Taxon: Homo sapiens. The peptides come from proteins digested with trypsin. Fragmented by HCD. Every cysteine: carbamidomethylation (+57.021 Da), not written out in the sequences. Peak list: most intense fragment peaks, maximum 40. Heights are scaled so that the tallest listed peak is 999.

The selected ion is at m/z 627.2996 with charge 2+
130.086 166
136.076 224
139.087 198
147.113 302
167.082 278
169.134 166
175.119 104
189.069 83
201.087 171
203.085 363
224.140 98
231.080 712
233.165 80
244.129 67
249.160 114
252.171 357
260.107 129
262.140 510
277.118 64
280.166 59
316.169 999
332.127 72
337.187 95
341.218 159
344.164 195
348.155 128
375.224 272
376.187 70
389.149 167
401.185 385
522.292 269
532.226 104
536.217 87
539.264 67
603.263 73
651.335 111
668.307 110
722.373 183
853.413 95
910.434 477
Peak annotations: 130.086 [y1-NH3+] | 147.113 [y1+] | 189.069 [int(GM)] | 201.087 [int(AE)] | 203.085 [a2+] | 231.080 [b2+] | 244.129 [y2-H2O+] | 260.107 [int(GMA)] | 262.140 [y2+] | 277.118 [int(EF)] | 316.169 [a3+] | 332.127 [int(MAE)] | 344.164 [b3+] | 348.155 [int(AEF)] | 375.224 [y3+] | 376.187 [int(FLD)] | 389.149 [int(GMAE)] | 401.185 [b4+] | 522.292 [y4+] | 532.226 [b5+] | 603.263 [b6+] | 651.335 [y5+] | 722.373 [y6+] | 853.413 [y7+] | 910.434 [y8+]
Candidate: [Acetyl]-MGIGMAEFLDK - 99%
Modified residues: acetylation on the N-terminus; Explained intensity: 74%; Organism: Homo sapiens; Precursor neutral mass: 1252.585 Da; Residues the ladder does not order: M1-G2